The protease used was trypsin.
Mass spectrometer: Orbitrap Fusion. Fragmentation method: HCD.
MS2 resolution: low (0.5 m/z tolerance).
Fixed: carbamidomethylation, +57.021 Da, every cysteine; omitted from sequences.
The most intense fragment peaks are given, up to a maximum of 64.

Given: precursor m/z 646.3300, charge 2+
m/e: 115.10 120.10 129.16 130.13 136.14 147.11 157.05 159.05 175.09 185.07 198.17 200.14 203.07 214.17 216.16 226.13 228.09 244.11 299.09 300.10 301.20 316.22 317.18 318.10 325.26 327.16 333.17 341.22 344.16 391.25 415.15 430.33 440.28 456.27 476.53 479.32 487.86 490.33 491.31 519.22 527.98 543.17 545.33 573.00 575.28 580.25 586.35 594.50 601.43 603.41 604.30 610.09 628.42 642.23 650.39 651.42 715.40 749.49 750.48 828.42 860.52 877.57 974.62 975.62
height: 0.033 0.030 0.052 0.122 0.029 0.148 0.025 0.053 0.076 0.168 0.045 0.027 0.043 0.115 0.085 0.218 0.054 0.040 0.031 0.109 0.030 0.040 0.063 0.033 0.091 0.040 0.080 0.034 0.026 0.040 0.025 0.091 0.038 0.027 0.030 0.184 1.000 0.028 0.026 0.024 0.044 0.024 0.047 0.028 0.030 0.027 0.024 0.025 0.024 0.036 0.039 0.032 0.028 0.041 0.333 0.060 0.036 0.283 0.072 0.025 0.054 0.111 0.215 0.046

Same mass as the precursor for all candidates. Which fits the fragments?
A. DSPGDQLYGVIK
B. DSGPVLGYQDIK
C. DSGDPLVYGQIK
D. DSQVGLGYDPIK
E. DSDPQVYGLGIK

It is E, DSDPQVYGLGIK.

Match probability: 99%
Matched peaks:
m/z 487.86: y9++
m/z 650.39: y6
m/z 749.49: y7
m/z 974.62: y9
m/z 185.07: b2-H2O
m/z 147.11: y1
m/z 130.13: y1-NH3
m/z 877.57: y8
m/z 300.10: b3-H2O
m/z 430.33: y4
m/z 175.09: a2
m/z 750.48: y7 isotope
m/z 317.18: y3
m/z 651.42: y6 isotope
m/z 860.52: y8-NH3
m/z 129.16: y1-H2O
m/z 545.33: y10++
m/z 975.62: y9 isotope
m/z 203.07: b2
m/z 642.23: b6
m/z 136.14: immonium Y
m/z 415.15: b4
m/z 543.17: b5